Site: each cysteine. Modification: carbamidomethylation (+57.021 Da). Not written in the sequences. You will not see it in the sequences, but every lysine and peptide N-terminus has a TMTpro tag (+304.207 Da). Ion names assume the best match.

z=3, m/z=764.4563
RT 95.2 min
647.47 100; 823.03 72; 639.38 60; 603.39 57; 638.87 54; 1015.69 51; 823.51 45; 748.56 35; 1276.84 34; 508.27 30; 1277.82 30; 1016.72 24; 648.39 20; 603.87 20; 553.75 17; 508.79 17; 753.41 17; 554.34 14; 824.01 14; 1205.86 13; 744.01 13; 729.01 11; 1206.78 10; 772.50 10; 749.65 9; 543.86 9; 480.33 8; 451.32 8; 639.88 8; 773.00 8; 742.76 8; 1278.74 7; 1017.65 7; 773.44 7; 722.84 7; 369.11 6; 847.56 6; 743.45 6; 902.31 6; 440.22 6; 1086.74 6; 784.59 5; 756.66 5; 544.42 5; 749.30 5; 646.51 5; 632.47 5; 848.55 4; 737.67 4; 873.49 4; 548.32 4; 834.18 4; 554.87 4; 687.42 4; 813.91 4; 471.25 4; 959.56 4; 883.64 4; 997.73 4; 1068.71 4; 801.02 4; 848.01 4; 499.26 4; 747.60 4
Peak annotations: 451.32 y1, 480.33 b7++, 508.27 y7++, 543.86 y8++, 553.75 b8++, 603.39 b9++, 638.87 b10++, 647.47 y3, 648.39 y3 M+1, 687.42 b11++, 748.56 y4, 772.50 b13++, 823.03 b14++, 847.56 y5, 873.49 y14++, 959.56 b7, 997.73 y7-H2O, 1015.69 y7, 1016.72 y7 M+1, 1068.71 y8-H2O, 1086.74 y8, 1205.86 b9, 1206.78 b9 M+1, 1276.84 b10, 1277.82 b10 M+1
Suggested sequence: GSPVNSLFVAPAVTPVK
Confidence: very high, 99%
Monoisotopic mass: 2290.3546 Da | Precursor mass error: -3.3 ppm | Bond coverage: 10 of 16 | Residues the ladder does not order: G1-P3, V4-L7, P15-V16

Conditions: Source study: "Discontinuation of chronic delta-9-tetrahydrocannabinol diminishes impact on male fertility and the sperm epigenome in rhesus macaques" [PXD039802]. The sample is from Macaca mulatta. Sample conditions: run type: fraction series; material: seminal fluid; mixed conditions: pre-THC, moderate THC, heavy THC and post-discontinuation samples plus pooled reference. The proteins had been digested by trypsin. The mass spectrometer was Orbitrap Fusion. Fragments were measured at unit resolution, so match them within 0.5 m/z.